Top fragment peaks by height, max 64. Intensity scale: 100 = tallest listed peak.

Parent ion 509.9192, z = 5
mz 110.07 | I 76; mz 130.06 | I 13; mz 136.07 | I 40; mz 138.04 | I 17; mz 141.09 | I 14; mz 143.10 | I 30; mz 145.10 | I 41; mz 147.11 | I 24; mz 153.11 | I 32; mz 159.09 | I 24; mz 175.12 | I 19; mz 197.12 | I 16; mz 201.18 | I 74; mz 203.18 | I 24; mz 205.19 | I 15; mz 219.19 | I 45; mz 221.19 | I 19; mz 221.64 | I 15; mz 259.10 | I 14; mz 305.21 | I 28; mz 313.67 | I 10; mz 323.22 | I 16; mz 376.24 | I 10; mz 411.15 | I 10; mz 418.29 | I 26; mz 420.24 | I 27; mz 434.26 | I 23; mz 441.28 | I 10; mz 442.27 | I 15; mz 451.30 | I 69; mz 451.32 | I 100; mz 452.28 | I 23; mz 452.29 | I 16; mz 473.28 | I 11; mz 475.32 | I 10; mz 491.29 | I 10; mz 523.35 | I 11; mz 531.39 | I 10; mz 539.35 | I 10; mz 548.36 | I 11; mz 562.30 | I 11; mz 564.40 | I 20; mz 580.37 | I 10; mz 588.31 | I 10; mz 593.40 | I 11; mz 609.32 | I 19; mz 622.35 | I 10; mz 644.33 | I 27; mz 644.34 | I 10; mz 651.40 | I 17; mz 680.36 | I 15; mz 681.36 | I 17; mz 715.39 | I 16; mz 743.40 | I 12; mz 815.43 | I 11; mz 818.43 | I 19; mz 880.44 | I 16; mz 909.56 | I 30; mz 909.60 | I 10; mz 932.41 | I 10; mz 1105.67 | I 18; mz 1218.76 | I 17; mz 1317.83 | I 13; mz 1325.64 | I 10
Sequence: (itraq8)-N(deam)GK(itraq8)PVLVPTNPAALLK(itraq8)
Certainty: 0.65
Also possible: nothing close
Neutral mass: 2544.560 Da
Ion assignments: y(1) = 451.32, y(2) = 564.40, b(1) = 420.24, b(3) = 909.56, b(5) = 1105.67, b(6) = 1218.76, b(7) = 1317.83, intact tag = 305.21

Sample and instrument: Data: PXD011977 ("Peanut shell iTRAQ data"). Species sampled: Arachis hypogaea. Conditions of this sample: run type: fraction series; material: shell; extract: high-pH reversed-phase peptide fraction; itraq channels: mixed treatment conditions. Enzymatic digestion was performed using trypsin. The experiment used TripleTOF 5600 as its mass spectrometer.